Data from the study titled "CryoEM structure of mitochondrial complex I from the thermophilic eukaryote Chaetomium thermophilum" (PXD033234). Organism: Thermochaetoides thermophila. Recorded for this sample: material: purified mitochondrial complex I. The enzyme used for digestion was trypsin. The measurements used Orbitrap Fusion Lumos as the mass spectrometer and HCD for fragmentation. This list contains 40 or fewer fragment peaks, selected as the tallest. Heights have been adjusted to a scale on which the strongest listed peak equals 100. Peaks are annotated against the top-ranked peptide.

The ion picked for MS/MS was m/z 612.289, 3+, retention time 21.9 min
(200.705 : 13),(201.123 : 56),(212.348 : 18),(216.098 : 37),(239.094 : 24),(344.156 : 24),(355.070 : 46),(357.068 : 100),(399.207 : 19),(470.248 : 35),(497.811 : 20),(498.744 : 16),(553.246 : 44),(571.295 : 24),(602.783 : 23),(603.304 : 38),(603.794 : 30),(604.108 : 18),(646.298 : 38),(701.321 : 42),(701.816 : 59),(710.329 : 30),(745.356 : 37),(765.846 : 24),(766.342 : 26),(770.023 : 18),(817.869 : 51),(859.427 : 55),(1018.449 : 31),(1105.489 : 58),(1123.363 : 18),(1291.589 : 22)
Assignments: 701.82 = y14-NH3^2; 1105.49 = y11; 201.12 = b2; 817.87 = y16^2; 553.25 = y11^2; 701.32 = y14-H2O^2; 646.30 = y13^2; 216.10 = int. SQ; 745.36 = y7; 470.25 = y4; 1018.45 = y10; 710.33 = y14^2; 766.34 = y15-NH3^2 isotope; 765.85 = y15-NH3^2; 344.16 = int. SQQ; 571.30 = y5; 602.78 = y12^2; 1291.59 = y13; 399.21 = y3
Likeliest peptide: SLSQQSVSGSESSTAHSR
Reliability: confident, 99%
Other candidates: none close
Modifications: none
Molecular formula: C71H119N25O32
Theoretical neutral mass: 1833.8453 Da
Matched intensity: 62%
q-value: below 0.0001
Protein match: Protein kinase domain-containing protein (CTHT_0070670, G0SHN5)
Location: 81-98
Neutral mass: 1833.845 Da
Stretches of unproven order: S1-L2, S3-Q4, G9-E11, H16-R18